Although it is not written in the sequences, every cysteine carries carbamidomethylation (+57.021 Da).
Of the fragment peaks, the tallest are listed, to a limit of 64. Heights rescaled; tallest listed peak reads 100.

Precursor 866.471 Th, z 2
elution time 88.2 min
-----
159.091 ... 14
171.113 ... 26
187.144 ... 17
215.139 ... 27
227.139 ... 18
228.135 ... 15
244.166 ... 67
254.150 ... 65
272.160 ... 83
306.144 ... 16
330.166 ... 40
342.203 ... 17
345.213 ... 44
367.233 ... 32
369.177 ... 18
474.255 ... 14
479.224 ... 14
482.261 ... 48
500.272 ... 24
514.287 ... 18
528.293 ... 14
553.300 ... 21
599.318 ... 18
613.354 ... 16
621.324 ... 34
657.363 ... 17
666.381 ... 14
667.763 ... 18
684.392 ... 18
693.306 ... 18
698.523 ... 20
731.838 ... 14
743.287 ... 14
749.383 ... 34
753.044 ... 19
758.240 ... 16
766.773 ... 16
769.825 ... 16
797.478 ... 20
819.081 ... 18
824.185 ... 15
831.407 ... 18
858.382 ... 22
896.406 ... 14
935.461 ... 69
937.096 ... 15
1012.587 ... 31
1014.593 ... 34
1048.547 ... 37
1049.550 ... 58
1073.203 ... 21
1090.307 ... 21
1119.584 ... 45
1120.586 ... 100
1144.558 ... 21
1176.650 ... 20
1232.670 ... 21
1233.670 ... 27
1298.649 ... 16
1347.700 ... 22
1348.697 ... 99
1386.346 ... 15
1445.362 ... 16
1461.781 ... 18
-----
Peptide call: GITIDIALWQFETPK
Assignment confidence: 99%
Mods: none
Monoisotopic mass: 1730.9243 Da
Explained intensity: 51%
Peak assignments:
  159.091 imm. W
  171.113 b2
  187.144 int(IT-CO)
  215.139 int(IT)
  227.139 y2-NH3
  244.166 y2
  254.150 b3-H2O
  272.160 b3
  330.166 int(TID)
  342.203 int(IDI)
  345.213 y3
  367.233 b4-H2O
  474.255 y4
  482.261 b5-H2O
  500.272 b5
  613.354 b6
  621.324 y5
  666.381 b7-H2O
  684.392 b7
  749.383 y6
  797.478 b8
  935.461 y7
  1048.547 y8
  1119.584 y9
  1232.670 y10
  1233.670 y10 13C
  1347.700 y11

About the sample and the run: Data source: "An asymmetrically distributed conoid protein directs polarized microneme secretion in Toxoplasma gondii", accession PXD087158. Biological source: Toxoplasma gondii ME49. Conditions of this sample: extract: streptavidin enrichment of biotinylated proteins, in-gel tryptic digest. Enzyme: trypsin.